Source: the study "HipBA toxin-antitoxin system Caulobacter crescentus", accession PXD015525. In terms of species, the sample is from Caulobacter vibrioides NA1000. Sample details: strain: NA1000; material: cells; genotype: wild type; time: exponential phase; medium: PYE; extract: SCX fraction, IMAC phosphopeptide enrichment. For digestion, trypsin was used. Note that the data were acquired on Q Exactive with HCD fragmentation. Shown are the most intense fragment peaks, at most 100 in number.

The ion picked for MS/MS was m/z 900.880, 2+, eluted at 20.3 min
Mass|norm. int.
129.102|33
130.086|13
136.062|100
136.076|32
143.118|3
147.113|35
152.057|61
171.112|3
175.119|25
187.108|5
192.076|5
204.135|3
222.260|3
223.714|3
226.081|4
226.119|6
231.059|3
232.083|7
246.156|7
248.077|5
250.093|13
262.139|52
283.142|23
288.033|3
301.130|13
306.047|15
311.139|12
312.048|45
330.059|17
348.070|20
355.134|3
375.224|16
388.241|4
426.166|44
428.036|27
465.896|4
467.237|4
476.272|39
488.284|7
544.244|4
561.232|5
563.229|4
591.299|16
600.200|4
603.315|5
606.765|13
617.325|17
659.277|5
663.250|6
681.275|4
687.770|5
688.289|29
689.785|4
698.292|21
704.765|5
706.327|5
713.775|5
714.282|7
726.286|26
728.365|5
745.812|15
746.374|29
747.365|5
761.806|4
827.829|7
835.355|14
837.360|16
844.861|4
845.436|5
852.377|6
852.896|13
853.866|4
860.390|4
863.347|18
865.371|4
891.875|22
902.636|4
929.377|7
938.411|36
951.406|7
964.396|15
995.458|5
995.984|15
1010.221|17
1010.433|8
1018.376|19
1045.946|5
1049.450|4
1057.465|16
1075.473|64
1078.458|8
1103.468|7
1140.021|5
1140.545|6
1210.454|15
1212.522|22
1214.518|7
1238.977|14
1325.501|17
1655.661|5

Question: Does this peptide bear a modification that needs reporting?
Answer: No, nothing to report.

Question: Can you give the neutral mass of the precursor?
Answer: Neutral mass = 2 × (m/z − 1.00728) = 1799.745 Da.

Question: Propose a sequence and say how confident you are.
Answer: YFDYHHTMDDTLDK
Confidence: secure, 99%

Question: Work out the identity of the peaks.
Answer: 129.10 is y1-H2O, 130.09 is y1-NH3, 136.08 is immonium Y, 147.11 is y1, 231.06 is int DD, 262.14 is y2, 283.14 is a2, 301.13 is int YH, 311.14 is b2, 375.22 is y3, 426.17 is b3, 476.27 is y4, 591.30 is y5, 606.77 is y10++, 663.25 is b10++, 688.29 is y11++, 698.29 is a5, 704.77 is b11-H2O++, 706.33 is y6, 713.78 is b11++, 714.28 is b11++ iso1, 726.29 is b5, 745.81 is y12++, 827.83 is b13++, 835.36 is a6, 837.36 is y7, 863.35 is b6, 891.88 is parent-H2O++, 938.41 is y8, 964.40 is b7, 1057.47 is y9-H2O, 1075.47 is y9, 1210.45 is b9, 1212.52 is y10, 1325.50 is b10